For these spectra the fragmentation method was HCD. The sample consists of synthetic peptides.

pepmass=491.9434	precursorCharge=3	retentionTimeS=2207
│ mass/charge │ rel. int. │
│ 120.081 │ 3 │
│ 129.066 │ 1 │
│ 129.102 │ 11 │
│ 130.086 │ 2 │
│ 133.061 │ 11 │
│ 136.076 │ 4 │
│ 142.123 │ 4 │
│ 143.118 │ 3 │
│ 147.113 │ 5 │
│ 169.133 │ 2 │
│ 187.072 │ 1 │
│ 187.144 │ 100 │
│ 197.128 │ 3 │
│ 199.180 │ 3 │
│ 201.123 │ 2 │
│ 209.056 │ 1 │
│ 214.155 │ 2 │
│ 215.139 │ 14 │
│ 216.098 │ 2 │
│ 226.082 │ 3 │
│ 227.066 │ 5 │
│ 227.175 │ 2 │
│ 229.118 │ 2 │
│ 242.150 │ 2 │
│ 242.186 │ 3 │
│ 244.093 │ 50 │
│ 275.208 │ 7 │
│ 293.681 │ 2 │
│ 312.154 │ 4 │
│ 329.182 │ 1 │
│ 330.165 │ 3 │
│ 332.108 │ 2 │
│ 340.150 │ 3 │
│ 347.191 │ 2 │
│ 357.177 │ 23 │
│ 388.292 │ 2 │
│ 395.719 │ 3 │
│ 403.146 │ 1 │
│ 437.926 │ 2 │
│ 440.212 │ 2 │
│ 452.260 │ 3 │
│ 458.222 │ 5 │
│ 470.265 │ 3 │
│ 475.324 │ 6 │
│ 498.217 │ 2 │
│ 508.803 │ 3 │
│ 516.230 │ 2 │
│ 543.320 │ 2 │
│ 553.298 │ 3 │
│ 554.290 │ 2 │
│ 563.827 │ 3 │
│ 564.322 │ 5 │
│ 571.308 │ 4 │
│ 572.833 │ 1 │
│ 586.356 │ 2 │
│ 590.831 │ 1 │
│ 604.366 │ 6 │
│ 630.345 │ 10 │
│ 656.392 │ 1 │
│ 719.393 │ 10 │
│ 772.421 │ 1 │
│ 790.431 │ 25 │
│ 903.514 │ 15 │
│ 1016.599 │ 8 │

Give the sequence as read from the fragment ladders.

The precursor is at m/z 491.9434, its charge is 3+, and its neutral mass is 1472.808 Da.

y series, read from the C-terminus, starting from water plus a proton (19.018):
y1 147.113: +128.095 = K
y2 275.208: +128.095 = K
y3 388.292: +113.084 = L/I
y4 475.324: +87.032 = S
y5 604.366: +129.042 = E
y6 719.393: +115.027 = D
y7 790.431: +71.038 = A
y8 903.514: +113.083 = L/I
y9 1016.599: +113.085 = L/I
Delta mass, final y ion to intact peptide (MH+): 457.22 = a stretch of undetermined residues

From a start of one proton (1.007), the b ions read from the N-terminal end:
b2 215.139: +214.132 = a gap consistent with L/I + T
b3 330.165: +115.026 = D
b4 458.222: +128.057 = Q
b5 571.308: +113.086 = L/I

So far the sequence reads [gap 214.132]DQLLADESLKK, with masses in place of the unread parts. L stands for leucine or isoleucine, which have the same mass.

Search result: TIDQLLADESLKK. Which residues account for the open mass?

- TI: calculated 214.132, observed 214.132
Calculated mass 1472.809 Da; observed 1472.808 Da.

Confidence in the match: 0.99
Assignments:
  129.10 y(1)-18
  130.09 y(1)-17
  147.11 y(1)
  187.07 internal AD
  187.14 a(2)
  197.13 b(2)-18
  199.18 internal LL-28
  201.12 internal SL
  214.16 internal QL-28
  215.14 b(2)
  216.10 internal DQ-28
  227.18 internal LL
  229.12 internal ID
  242.15 internal QL
  242.19 internal LK
  244.09 internal DQ
  275.21 y(2)
  293.68 y(5)-18(2+)
  312.15 b(3)-18
  330.17 b(3)
  332.11 internal DES
  357.18 internal IDQ
  388.29 y(3)
  395.72 y(7)(2+)
  403.15 internal ADES
  440.21 b(4)-18
  452.26 y(8)(2+)
  458.22 b(4)
  475.32 y(4)
  508.80 y(9)(2+)
  553.30 b(5)-18
  563.83 y(10)-18(2+)
  564.32 y(10)-17(2+)
  571.31 b(5)
  572.83 y(10)(2+)
  586.36 y(5)-18
  604.37 y(5)
  630.35 y(11)(2+)
  719.39 y(6)
  772.42 y(7)-18
  790.43 y(7)
  903.51 y(8)
  1016.60 y(9)